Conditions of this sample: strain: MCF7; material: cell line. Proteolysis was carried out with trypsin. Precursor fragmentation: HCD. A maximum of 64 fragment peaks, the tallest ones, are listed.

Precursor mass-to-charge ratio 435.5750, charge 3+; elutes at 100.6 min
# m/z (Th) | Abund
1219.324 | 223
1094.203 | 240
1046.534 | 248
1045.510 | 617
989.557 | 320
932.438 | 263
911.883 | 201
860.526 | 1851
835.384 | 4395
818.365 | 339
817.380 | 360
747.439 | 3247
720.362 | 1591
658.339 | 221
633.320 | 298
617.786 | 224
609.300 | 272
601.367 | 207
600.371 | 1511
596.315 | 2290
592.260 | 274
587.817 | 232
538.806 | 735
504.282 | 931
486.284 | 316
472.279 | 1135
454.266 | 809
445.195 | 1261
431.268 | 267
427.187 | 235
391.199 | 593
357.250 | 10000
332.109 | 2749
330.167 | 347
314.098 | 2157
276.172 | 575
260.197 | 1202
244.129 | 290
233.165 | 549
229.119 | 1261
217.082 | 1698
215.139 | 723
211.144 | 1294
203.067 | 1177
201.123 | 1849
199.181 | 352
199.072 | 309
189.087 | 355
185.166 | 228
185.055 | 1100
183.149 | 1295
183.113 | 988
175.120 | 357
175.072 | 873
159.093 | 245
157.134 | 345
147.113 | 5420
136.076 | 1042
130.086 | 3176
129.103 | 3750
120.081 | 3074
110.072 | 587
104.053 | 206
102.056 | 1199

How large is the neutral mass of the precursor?
With 1.00728 as the proton mass, (m/z − 1.00728) × 3 = 1303.703 Da.

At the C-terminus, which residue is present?
Residue: lysine (K).

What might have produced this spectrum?
1. IDSELFKDPLK [secure]

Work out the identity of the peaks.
[(357.250, "y3"), (147.113, "y1"), (129.103, "y1-H2O"), (747.439, "y6"), (130.086, "y1-NH3"), (120.081, "Imm-F"), (332.109, "internal-DSE"), (596.315, "y10²⁺"), (314.098, "internal-DSE-H2O"), (860.526, "y7"), (201.123, "a2"), (217.082, "internal-SE"), (600.371, "y5"), (183.149, "internal-PL-CO"), (211.144, "internal-PL"), (229.119, "b2"), (445.195, "b4"), (260.197, "y2"), (102.056, "Imm-E"), (203.067, "internal-DS"), (472.279, "y4"), (185.055, "internal-DS-H2O"), (504.282, "internal-LFKD"), (175.072, "internal-DS-CO"), (454.266, "y4-H2O"), (538.806, "y9²⁺"), (1045.510, "b9"), (391.199, "internal-FKD"), (276.172, "internal-FK"), (189.087, "internal-SE-CO"), (330.167, "internal-SEL"), (989.557, "y8"), (486.284, "y8-H2O²⁺"), (199.072, "internal-SE-H2O"), (244.129, "internal-KD"), (427.187, "b4-H2O")]

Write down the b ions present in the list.
b2, b4 and b9.

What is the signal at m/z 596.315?
m/z: 596.315 | Ion: y10²⁺ | Description: the last 10 residues (DSELFKDPLK), charge 2+